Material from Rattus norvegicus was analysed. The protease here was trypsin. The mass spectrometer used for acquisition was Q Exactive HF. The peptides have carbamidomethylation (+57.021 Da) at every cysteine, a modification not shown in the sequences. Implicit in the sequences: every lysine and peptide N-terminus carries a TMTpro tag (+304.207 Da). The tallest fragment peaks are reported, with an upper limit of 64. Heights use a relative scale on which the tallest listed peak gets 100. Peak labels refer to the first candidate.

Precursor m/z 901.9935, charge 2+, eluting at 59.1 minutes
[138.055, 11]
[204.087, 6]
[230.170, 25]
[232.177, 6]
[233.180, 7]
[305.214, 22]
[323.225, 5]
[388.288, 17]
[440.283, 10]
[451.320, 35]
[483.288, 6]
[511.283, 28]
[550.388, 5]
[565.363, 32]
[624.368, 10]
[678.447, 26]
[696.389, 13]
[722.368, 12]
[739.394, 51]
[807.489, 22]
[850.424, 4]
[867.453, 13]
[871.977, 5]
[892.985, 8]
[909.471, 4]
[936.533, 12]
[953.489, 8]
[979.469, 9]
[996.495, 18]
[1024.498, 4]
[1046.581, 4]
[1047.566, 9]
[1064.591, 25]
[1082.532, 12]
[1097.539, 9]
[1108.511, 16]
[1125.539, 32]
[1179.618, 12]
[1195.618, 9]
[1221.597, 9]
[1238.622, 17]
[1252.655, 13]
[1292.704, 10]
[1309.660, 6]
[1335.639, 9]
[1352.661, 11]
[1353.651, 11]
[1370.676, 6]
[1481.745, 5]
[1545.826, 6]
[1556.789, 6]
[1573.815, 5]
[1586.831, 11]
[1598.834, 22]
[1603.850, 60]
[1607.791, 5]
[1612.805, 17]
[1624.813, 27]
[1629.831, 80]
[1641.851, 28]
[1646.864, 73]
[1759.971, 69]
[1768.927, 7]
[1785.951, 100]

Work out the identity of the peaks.
451.32 → y1
565.36 → y2
678.45 → y3
807.49 → y4
936.53 → y5
1064.59 → y6
739.39 → b4
867.45 → b5
996.50 → b6
1125.54 → b7
1238.62 → b8
1352.66 → b9
1046.58 → y6-H2O
1047.57 → y6-NH3
850.42 → b5-NH3
979.47 → b6-NH3
1108.51 → b7-NH3
1221.60 → b8-NH3
1335.64 → b9-NH3
1097.54 → a7
892.99 → parent-H2O²⁺
305.21 → whole tag

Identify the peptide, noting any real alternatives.
ISSM(ox)QEELNK, 99%

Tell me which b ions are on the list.
b4, b5, b6, b7, b8 and b9.

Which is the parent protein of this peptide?
Rho GTPase-activating protein 21 (Arhgap21, A0A8I6GDA1), residues 1224 to 1233 (not unique: other genes encoding it, 1).

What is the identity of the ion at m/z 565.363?
mz=565.363; ion=y2; description=the last 2 residues (NK), charge 1+